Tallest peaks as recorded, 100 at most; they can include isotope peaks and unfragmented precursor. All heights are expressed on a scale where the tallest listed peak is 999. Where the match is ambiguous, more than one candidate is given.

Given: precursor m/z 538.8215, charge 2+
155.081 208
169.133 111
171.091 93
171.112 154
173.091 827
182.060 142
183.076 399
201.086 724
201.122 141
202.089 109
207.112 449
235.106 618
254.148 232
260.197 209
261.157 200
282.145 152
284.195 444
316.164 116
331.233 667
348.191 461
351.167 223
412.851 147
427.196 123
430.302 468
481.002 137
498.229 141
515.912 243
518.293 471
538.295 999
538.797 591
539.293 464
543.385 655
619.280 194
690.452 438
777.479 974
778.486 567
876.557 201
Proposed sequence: EAVSFLVAIK
Assignment confidence: very strong
Modifications: none | Mass error: +0.7 ppm | Intensity explained: 65% | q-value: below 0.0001 | Source protein: Dihydrolipoyllysine-residue succinyltransferase component of 2-oxoglutarate dehydrogenase complex (sucB, Q9I3D2)
Peak assignments: {"260.197": "y2", "331.233": "y3", "430.302": "y4", "543.385": "y5", "690.452": "y6", "777.479": "y7", "876.557": "y8", "201.086": "b2", "183.076": "b2-H2O", "282.145": "b3-H2O", "173.091": "a2", "171.112": "internal AV", "207.112": "internal SF-CO", "235.106": "internal SF", "261.157": "internal FL", "284.195": "internal LVA", "348.191": "internal SFL", "202.089": "b2 13C", "778.486": "y7 13C"}

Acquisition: The sample was prepared from Pseudomonas aeruginosa PAO1. Sample details: material: cells; medium: M9 minimal medium; time: 16 h (mid-log phase). enzyme=trypsin. Instrument for these spectra: Q Exactive.